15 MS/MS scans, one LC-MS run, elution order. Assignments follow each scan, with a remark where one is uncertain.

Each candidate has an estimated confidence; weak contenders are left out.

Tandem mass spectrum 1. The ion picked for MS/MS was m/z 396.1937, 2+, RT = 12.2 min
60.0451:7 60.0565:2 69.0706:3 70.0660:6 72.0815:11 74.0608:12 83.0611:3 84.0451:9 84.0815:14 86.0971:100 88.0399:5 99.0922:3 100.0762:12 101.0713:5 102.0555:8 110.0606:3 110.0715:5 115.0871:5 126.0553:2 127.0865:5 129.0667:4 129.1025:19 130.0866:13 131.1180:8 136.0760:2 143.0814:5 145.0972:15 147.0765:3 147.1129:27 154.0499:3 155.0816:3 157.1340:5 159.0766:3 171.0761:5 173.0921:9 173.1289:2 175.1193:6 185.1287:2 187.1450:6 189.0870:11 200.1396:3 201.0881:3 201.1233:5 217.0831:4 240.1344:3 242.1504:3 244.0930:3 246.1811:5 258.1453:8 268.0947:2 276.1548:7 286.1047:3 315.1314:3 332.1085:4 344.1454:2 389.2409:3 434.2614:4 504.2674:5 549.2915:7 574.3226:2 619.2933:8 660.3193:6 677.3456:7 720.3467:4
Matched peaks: {"imm T": 74.06, "imm E-H2O": 84.05, "imm K-NH3": 84.08, "imm L/I": 86.10, "imm D": 88.04, "imm E": 102.06, "y1-H2O": 129.10, "y1-NH3": 130.09, "a2": 145.10, "y1": 147.11, "b2-H2O": 155.08, "b2": 173.09, "internal TD-CO": 189.09, "internal TD": 217.08, "y2-H2O": 258.15, "y2": 276.15, "internal TDD": 332.11, "internal DDL": 344.15, "y3": 389.24, "y4": 504.27, "y5": 619.29, "y6": 720.35}
Candidates, best first: {"ATDDLEK": "95%"}
Molecular formula: C32H54N8O15 | Calculated mass: 790.3709 Da | Error: +2.5 ppm | Matched intensity: 61% | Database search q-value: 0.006 | Residues the ladder does not order: none

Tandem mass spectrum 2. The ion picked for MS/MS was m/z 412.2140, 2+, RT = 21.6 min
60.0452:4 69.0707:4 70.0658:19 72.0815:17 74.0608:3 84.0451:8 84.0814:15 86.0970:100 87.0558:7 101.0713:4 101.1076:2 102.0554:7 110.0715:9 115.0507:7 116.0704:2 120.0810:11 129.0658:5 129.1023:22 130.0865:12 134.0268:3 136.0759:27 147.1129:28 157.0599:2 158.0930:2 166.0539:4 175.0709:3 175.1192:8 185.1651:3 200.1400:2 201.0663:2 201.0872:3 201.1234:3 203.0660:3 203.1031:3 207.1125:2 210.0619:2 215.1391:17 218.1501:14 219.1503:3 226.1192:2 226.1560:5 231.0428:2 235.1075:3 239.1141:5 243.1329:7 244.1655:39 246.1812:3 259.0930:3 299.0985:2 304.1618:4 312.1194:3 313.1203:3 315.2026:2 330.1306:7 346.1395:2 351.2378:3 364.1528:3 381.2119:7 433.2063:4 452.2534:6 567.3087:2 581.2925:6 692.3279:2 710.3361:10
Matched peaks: {"imm E-H2O": 84.05, "imm K-NH3": 84.08, "imm L/I": 86.10, "imm K": 101.11, "imm E": 102.06, "y1-H2O": 129.10, "y1-NH3": 130.09, "imm Y": 136.08, "y1": 147.11, "y2-H2O": 200.14, "internal EA": 201.09, "y2-NH3": 201.12, "internal AY-CO": 207.11, "a2": 215.14, "y2": 218.15, "internal AY": 235.11, "b2": 243.13, "internal EE": 259.09, "internal EEA-H2O": 312.12, "internal EEA": 330.13, "internal EAY-H2O": 346.14, "internal EAY": 364.15, "y3": 381.21, "y4": 452.25, "y5": 581.29, "y6-H2O": 692.33, "y6": 710.34}
Candidates, best first: {"IEEAYAK": "95%"}
Molecular formula: C37H58N8O13 | Calculated mass: 822.4123 Da | Error: +1.4 ppm | Matched intensity: 61% | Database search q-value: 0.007 | Residues the ladder does not order: none

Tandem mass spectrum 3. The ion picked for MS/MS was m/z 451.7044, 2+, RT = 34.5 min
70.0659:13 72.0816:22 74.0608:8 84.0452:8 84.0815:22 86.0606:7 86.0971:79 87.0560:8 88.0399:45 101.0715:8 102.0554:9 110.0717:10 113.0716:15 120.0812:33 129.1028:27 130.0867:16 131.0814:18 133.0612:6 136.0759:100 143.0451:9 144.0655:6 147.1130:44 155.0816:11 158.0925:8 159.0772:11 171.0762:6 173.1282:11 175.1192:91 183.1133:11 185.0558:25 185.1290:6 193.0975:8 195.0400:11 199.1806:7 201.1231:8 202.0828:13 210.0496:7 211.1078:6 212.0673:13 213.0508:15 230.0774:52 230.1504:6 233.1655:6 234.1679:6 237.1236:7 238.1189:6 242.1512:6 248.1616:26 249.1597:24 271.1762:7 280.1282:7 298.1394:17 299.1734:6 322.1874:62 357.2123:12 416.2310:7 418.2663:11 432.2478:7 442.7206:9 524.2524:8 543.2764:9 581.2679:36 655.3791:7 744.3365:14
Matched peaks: {"imm T": 74.06, "imm D": 88.04, "imm F": 120.08, "a2": 131.08, "imm Y": 136.08, "y1-NH3": 158.09, "b2": 159.08, "y1": 175.12, "y2": 322.19, "y4": 524.25, "y5": 581.27, "y6": 744.34}
Candidates, best first: {"GTYGSDFR": "80%", "none of these": "20%"}

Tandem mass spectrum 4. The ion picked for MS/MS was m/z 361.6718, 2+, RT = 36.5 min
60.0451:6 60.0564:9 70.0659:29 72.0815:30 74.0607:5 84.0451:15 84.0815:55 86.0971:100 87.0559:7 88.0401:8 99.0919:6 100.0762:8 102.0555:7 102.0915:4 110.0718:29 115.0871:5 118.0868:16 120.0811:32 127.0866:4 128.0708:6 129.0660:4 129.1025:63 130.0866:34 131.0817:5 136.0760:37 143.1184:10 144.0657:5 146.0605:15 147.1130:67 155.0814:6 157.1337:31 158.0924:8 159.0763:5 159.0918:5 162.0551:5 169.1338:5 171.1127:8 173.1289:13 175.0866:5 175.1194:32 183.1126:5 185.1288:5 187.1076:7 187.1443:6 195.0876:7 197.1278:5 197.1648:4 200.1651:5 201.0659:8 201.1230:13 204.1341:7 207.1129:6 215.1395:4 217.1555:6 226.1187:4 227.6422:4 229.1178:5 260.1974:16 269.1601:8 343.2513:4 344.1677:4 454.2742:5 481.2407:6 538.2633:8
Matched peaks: no ion series assigned
Candidates, best first: unassigned

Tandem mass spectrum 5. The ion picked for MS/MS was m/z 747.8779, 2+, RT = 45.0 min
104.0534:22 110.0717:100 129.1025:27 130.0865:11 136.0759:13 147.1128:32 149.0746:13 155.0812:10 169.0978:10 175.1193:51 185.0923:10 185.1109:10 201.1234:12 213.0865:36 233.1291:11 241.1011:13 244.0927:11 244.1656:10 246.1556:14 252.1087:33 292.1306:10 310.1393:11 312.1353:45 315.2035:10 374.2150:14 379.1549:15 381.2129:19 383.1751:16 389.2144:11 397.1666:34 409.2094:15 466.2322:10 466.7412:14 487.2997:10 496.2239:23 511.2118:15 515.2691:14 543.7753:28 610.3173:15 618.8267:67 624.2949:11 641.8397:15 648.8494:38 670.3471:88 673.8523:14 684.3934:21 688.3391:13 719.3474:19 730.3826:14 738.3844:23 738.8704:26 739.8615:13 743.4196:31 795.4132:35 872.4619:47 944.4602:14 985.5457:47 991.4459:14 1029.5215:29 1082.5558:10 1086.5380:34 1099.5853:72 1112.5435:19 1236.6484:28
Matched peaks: no ion series assigned
Candidates, best first: not identified

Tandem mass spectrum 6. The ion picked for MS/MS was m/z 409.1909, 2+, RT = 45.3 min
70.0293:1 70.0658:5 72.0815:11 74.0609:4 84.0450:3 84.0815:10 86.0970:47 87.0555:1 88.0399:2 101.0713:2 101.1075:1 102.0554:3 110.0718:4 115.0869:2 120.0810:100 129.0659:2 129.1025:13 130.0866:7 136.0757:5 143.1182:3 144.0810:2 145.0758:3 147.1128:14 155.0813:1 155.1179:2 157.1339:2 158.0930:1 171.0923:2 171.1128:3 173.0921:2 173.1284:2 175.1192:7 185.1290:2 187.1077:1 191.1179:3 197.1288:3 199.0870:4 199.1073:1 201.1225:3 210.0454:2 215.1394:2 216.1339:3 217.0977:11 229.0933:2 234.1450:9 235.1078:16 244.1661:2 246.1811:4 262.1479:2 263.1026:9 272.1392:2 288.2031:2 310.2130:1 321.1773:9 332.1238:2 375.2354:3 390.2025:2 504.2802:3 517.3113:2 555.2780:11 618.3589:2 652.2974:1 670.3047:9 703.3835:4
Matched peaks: {"imm K-NH3": 84.08, "imm D": 88.04, "imm K": 101.11, "imm F": 120.08, "y1-H2O": 129.10, "y1-NH3": 130.09, "y1": 147.11, "y2-H2O": 216.13, "y2": 234.15, "a2": 235.11, "b2": 263.10, "y3": 321.18, "y4-H2O": 390.20, "y5": 555.28, "y6-H2O": 652.30, "y6": 670.30}
Candidates, best first: {"FDFSSSK": "75%", "none of these": "25%"}

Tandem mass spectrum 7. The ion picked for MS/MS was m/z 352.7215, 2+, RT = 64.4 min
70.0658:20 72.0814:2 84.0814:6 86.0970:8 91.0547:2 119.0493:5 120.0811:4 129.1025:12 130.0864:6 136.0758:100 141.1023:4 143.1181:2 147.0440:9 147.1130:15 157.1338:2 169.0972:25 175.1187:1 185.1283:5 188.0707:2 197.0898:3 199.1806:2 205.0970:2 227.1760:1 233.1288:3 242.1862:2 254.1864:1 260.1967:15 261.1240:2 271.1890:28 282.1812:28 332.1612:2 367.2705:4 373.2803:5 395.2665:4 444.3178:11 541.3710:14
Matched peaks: no ion series assigned
Candidates, best first: unidentified

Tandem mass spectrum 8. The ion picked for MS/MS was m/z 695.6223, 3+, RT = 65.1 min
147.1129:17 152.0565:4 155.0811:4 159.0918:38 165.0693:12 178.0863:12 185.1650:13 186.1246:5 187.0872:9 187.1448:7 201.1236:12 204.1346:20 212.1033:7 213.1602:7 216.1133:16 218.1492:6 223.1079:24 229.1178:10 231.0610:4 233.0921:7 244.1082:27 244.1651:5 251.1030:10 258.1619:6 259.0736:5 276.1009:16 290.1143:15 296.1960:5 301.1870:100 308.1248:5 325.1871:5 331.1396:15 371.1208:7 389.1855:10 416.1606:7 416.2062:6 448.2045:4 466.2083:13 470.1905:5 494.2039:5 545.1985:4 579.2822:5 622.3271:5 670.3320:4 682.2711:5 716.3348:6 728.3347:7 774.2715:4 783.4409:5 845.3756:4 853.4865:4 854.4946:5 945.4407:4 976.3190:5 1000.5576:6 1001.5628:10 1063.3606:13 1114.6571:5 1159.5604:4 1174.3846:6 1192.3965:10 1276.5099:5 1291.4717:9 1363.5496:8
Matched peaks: no ion series assigned
Candidates, best first: unidentified

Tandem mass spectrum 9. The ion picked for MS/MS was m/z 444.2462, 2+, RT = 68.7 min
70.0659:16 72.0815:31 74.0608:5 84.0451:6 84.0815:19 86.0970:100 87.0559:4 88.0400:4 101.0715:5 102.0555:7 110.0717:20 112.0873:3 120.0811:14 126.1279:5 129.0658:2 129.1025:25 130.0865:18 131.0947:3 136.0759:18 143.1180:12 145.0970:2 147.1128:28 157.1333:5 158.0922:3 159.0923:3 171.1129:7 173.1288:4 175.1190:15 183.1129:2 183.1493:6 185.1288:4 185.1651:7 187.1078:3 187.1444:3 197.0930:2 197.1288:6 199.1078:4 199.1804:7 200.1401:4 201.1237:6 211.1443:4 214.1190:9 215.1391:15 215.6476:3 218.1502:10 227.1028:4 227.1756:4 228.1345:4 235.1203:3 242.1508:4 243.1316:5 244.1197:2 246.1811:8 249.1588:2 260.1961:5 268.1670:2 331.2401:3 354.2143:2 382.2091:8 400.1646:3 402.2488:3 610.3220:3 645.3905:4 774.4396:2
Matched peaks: {"imm P": 70.07, "imm V": 72.08, "a1": 74.06, "imm K-NH3": 84.08, "imm D": 88.04, "y1-H2O": 129.10, "y1-NH3": 130.09, "y1": 147.11, "y2": 246.18}
Candidates, best first: {"TDPVTGAVK": "30%", "none of these": "70%"}

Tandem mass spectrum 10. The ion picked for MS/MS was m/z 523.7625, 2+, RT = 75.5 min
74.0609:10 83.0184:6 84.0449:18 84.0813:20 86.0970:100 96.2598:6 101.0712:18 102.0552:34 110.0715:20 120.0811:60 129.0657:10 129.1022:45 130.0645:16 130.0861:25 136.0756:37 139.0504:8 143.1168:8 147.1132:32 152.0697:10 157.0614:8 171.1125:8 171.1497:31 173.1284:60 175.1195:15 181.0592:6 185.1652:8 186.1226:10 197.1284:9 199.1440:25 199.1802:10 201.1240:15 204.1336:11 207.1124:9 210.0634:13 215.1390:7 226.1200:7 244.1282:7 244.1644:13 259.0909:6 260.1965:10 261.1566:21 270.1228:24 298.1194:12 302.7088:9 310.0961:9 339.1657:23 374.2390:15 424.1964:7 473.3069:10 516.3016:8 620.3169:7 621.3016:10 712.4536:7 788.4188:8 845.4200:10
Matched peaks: no ion series assigned
Candidates, best first: none found

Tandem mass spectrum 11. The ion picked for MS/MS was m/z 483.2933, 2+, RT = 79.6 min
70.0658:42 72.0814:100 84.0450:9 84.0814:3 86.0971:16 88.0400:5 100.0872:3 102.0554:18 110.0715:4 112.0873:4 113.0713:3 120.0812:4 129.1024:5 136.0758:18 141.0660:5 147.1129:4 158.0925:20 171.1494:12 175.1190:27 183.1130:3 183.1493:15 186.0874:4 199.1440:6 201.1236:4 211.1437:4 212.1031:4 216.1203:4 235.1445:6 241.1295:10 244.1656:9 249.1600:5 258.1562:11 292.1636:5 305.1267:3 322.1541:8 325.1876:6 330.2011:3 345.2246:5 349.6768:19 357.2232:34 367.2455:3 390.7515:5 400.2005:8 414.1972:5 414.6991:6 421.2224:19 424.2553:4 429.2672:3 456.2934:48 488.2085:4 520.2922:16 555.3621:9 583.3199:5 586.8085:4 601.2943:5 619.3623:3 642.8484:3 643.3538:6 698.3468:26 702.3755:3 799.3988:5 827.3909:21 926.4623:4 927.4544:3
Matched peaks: no ion series assigned
Candidates, best first: none found

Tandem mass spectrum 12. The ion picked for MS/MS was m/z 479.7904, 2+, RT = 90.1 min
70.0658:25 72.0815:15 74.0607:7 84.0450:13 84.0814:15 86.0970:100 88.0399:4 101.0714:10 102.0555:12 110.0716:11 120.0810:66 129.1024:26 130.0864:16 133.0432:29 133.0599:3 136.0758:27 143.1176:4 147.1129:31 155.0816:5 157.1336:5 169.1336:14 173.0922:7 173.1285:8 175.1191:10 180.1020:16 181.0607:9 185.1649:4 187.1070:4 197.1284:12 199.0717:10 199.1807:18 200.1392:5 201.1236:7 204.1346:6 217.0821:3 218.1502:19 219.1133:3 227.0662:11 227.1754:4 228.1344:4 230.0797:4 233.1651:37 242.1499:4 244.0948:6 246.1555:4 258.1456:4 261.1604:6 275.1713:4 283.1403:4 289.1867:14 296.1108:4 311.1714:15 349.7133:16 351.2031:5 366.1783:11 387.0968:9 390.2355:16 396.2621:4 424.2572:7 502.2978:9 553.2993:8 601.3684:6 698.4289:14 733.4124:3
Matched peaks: {"imm P": 70.07, "imm V": 72.08, "imm Q-NH3": 84.05, "imm K-NH3": 84.08, "imm L/I": 86.10, "imm Q": 101.07, "imm F": 120.08, "y1-H2O": 129.10, "y1-NH3": 130.09, "y1": 147.11, "internal PV-CO": 169.13, "internal PV": 197.13, "internal NL-CO": 200.14, "internal NL": 228.13, "a2": 233.17, "internal LQ": 242.15, "y2-NH3": 258.15, "b2": 261.16, "y2": 275.17, "internal PVN": 311.17, "y6²⁺": 349.71, "internal LPVN": 424.26, "y4": 502.30, "y5": 601.37}
Candidates, best first: {"FLPVNLQK": "85%", "none of these": "15%"}
Molecular formula: C46H75N11O11 | Calculated mass: 957.5648 Da | Error: +1.6 ppm | Matched intensity: 57% | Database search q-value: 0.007 | Residues the ladder does not order: F1-L2, N5-L6

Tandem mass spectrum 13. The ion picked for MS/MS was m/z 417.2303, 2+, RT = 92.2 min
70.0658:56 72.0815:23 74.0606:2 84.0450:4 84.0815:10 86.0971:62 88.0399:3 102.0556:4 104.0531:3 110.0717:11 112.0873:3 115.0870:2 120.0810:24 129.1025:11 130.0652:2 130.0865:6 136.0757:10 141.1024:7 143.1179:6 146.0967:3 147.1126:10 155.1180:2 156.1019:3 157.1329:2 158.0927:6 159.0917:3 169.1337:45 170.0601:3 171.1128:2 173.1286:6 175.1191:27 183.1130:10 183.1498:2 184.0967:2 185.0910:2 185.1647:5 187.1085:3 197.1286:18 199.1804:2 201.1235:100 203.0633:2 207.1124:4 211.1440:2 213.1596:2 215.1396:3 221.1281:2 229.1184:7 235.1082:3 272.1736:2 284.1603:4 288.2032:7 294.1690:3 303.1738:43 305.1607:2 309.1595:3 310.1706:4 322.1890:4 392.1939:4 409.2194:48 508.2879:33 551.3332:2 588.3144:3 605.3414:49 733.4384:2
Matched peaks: {"imm P": 70.07, "imm V": 72.08, "imm L/I": 86.10, "a1": 88.04, "imm R-NH3": 112.09, "imm F": 120.08, "y1-NH3": 158.09, "internal PV-CO": 169.13, "y1": 175.12, "internal LP-CO": 183.15, "internal VS": 187.11, "internal PV": 197.13, "a2": 201.12, "internal SF-CO": 207.11, "internal LP": 211.14, "b2": 229.12, "internal SF": 235.11, "internal PVS": 284.16, "y5-H2O²⁺": 294.17, "y5²⁺": 303.17, "y2-NH3": 305.16, "y2": 322.19, "y3-NH3": 392.19, "y3": 409.22, "y4": 508.29, "y5-NH3": 588.31, "y5": 605.34}
Candidates, best first: {"DLPVSFR": "85%", "none of these": "15%"}
Molecular formula: C38H60N10O11 | Calculated mass: 832.4443 Da | Error: +2.1 ppm | Matched intensity: 78% | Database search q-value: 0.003 | Residues the ladder does not order: D1-L2

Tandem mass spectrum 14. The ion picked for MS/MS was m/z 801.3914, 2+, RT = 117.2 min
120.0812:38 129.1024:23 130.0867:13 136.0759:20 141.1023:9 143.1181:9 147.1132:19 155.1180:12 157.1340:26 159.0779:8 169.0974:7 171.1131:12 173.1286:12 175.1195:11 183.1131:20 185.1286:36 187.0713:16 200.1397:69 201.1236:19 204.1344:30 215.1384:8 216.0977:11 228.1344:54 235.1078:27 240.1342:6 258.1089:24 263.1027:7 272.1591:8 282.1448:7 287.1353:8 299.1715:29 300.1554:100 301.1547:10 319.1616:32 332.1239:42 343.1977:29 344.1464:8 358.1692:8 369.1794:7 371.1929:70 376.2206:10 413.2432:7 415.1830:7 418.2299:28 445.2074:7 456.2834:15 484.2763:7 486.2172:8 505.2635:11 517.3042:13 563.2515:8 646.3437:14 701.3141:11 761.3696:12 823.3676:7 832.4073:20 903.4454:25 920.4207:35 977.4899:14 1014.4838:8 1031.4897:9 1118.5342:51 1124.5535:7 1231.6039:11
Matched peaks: no ion series assigned
Candidates, best first: no peptide assigned
Some peaks fit a peptide that may have been co-isolated: LADAISQAADEVVDGK (2+), giving y1 147.11, b2 185.13, y2 204.13, b3 300.16, y3 319.16, b4 371.19, y4 418.23, b5 484.28, y6 646.34, y7 761.37, y8 832.41, y9 903.45, y11 1118.53

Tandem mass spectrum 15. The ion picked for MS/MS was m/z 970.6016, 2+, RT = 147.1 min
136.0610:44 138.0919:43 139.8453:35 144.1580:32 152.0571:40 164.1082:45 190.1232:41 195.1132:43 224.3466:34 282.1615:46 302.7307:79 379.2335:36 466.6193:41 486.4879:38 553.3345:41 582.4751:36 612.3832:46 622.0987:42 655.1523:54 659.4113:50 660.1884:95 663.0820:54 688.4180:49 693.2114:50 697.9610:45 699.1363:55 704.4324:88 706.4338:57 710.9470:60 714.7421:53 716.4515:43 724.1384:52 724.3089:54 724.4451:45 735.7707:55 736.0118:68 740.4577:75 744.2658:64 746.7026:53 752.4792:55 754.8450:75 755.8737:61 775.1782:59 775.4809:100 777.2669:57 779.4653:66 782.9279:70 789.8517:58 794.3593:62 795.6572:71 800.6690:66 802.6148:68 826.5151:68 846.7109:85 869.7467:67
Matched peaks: {"b7": 826.52}
Candidates, best first: {"MIIIIIEIIEKTEIIR": "45%", "none of these": "55%"}

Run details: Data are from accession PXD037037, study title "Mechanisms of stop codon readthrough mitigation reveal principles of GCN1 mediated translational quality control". The study's record names Caenorhabditis elegans and Homo sapiens. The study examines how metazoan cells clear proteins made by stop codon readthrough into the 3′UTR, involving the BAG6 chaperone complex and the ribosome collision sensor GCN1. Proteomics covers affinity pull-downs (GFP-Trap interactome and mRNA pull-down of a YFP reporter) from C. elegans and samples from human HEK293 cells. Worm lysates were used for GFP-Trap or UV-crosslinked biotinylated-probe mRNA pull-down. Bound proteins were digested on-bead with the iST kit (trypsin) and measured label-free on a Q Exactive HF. Proteolysis was carried out with trypsin. These are HCD spectra acquired on Q Exactive HF.